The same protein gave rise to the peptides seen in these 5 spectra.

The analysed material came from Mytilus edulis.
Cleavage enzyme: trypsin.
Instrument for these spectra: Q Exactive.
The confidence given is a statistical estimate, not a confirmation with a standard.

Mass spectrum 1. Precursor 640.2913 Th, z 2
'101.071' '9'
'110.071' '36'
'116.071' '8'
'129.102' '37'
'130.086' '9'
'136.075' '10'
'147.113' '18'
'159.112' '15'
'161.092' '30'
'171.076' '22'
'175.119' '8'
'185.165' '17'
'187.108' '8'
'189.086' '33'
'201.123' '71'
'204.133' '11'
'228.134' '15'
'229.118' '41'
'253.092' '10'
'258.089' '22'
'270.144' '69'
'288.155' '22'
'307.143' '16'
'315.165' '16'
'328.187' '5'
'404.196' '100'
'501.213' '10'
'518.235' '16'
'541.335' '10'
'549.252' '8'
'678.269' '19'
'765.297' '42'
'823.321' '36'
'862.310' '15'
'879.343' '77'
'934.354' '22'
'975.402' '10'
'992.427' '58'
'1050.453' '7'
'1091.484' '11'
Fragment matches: y1 (147.113), y2 (307.143), y3 (404.196), y4 (518.235), y5 (678.269), y6 (765.297), y7 (879.343), y8 (992.427), y9 (1091.484), b2 (189.086), b3 (288.155), y1-H2O (129.102), y1-NH3 (130.086), y4-NH3 (501.213), y7-NH3 (862.310), y8-NH3 (975.402), b2-H2O (171.076), b3-H2O (270.144), a2 (161.092), internal SV-CO (159.112), internal SV (187.108), internal LN (228.134), internal PC(cam) (258.089), internal LNS (315.165)
Ranked matches:
#1 TSVLNSC(cam)NPC(cam)K [99%]

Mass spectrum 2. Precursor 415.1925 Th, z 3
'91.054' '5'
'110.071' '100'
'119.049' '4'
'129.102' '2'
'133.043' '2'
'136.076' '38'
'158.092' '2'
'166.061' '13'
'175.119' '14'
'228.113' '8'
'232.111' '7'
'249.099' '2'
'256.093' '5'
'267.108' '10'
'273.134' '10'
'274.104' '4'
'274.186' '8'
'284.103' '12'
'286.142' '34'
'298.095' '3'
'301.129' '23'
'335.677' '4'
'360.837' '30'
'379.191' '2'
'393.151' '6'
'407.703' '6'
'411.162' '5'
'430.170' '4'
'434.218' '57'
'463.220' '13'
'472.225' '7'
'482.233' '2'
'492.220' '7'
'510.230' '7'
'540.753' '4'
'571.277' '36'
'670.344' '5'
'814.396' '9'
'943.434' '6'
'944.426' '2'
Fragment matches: y1 (175.119), y2 (274.186), y3 (434.218), y4 (571.277), y4^2+ (286.142), y5 (670.344), y5^2+ (335.677), y6^2+ (379.191), y7 (814.396), y7^2+ (407.703), y8 (943.434), y8^2+ (472.225), y9^2+ (540.753), y9^3+ (360.837), b2 (301.129), b3 (430.170), y1-NH3 (158.092), y8-H2O^2+ (463.220), a2 (273.134), internal HE-H2O (249.099), internal EGS-H2O (256.093), internal HE (267.108), internal EGS (274.104), internal HC(cam) (298.095), internal HEGS (411.162), imm H (110.071), imm C(cam) (133.043), imm Y (136.076)
Ranked matches:
#1 YHEGSVHC(cam)VR [99%]

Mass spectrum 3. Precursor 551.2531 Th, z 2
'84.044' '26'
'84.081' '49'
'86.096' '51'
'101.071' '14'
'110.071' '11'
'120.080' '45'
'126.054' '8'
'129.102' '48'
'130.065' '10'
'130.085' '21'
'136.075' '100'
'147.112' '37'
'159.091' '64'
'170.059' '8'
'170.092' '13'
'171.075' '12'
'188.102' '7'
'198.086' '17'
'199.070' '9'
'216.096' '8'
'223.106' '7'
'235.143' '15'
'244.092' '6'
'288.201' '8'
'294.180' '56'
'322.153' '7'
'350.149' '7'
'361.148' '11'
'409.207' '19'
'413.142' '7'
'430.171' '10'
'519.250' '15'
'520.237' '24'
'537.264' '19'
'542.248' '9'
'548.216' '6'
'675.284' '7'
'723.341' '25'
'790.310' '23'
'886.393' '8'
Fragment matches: y1 (147.112), y2 (294.180), y3 (409.207), y4 (537.264), y5 (723.341), b2 (216.096), y1-H2O (129.102), y1-NH3 (130.085), y4-H2O (519.250), y4-NH3 (520.237), b2-H2O (198.086), b2-NH3 (199.070), b3-H2O (361.148), b4-NH3 (548.216), b5-H2O (675.284), b6-H2O (790.310), a1 (101.071), a2 (188.102), precursor-H2O^2+ (542.248), internal QD (244.092), internal YW-CO (322.153), internal YW (350.149), internal WQD (430.171), imm Q-NH3 (84.044), imm K-NH3 (84.081), imm F (120.080), imm Y (136.075), imm W (159.091)
Ranked matches:
#1 QSYWQDFK [99%]

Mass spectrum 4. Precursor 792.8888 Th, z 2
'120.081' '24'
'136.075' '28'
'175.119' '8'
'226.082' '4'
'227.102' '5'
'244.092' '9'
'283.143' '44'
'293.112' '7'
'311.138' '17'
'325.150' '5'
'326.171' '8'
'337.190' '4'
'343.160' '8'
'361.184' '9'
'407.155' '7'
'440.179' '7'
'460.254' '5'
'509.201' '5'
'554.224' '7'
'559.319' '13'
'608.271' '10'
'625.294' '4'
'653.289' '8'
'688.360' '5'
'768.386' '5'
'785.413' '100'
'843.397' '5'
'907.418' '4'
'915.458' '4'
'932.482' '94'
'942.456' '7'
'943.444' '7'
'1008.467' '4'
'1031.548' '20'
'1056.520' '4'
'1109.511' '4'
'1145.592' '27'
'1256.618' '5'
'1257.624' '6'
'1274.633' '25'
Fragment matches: y1 (175.119), y3 (361.184), y4 (460.254), y5 (559.319), y6 (688.360), y7 (785.413), y8 (932.482), y9 (1031.548), y10 (1145.592), y11 (1274.633), b2 (311.138), b3 (440.179), b4 (554.224), b5 (653.289), y7-NH3 (768.386), y8-NH3 (915.458), y11-H2O (1256.618), a2 (283.143), a5 (625.294), internal EN-H2O (226.082), internal PE (227.102), internal EN (244.092), internal YE (293.112), internal ENV-H2O (325.150), internal PEV (326.171), internal ENV (343.160), internal YEN (407.155), imm F (120.081), imm Y (136.075), y11-H2O isotope (1257.624)
Ranked matches:
#1 FYENVFPEVVGER [99%]

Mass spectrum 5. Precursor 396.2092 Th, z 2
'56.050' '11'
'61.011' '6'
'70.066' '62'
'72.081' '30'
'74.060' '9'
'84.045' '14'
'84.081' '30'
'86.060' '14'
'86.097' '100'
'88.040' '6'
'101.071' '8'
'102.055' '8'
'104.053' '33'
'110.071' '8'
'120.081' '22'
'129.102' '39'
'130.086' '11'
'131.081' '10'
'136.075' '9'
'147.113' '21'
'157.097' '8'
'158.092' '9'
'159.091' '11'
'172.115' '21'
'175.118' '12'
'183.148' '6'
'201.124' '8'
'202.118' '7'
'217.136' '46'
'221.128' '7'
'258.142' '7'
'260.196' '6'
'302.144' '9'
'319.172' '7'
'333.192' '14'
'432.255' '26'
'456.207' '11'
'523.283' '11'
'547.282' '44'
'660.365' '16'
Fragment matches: y1 (175.118), y3 (319.172), y4 (432.255), y5 (547.282), y6 (660.365), y1-NH3 (158.092), y3-NH3 (302.144), a2 (217.136), internal IS (201.124), internal ISG (258.142), imm L/I (86.097), imm D (88.040), imm M (104.053)
Ranked matches:
#1 MLDISGR [99%]

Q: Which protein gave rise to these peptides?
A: Uncharacterized protein (MEDL_47722, A0A8S3TN38).